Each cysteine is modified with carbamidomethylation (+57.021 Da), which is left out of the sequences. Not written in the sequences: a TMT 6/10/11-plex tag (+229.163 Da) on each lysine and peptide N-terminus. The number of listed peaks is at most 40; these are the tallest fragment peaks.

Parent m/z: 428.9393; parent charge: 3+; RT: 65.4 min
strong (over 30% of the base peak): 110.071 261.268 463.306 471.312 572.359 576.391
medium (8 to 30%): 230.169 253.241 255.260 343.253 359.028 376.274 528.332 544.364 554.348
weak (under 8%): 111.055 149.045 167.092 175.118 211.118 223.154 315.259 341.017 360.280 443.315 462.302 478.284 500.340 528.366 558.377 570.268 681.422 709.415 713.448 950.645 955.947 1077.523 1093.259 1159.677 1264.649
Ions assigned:
110.071  Imm-H
223.154  y(2)-H2O²⁺
230.169  tag ion
315.259  a(1)
343.253  b(1)
376.274  y(1)
443.315  a(2)
463.306  y(2)
471.312  b(2)
544.364  a(3)
554.348  b(3)-H2O
558.377  y(3)-H2O
572.359  b(3)
576.391  y(3)
681.422  a(4)
709.415  b(4)
713.448  y(4)
Proposed sequence: LQTHLSK 99%
PTMs: only the fixed ones
Calculated mass: 1283.7967 Da
Precursor mass error: -0.5 ppm
Explained intensity: 72%
Bonds covered: 6 of 6
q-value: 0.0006
From protein: Tektin (MGAL_10B026084, A0A8B6GHQ1)
Position in protein: 413-419
Precursor neutral mass: 1283.796 Da

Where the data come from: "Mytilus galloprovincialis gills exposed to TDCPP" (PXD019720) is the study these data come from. The sample was sourced from Mytilus galloprovincialis. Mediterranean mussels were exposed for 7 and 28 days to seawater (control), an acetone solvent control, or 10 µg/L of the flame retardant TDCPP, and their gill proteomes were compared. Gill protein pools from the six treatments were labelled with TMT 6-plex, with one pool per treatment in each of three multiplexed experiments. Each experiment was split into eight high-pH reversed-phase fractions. The digest was prepared with trypsin. Run on LTQ Orbitrap Elite.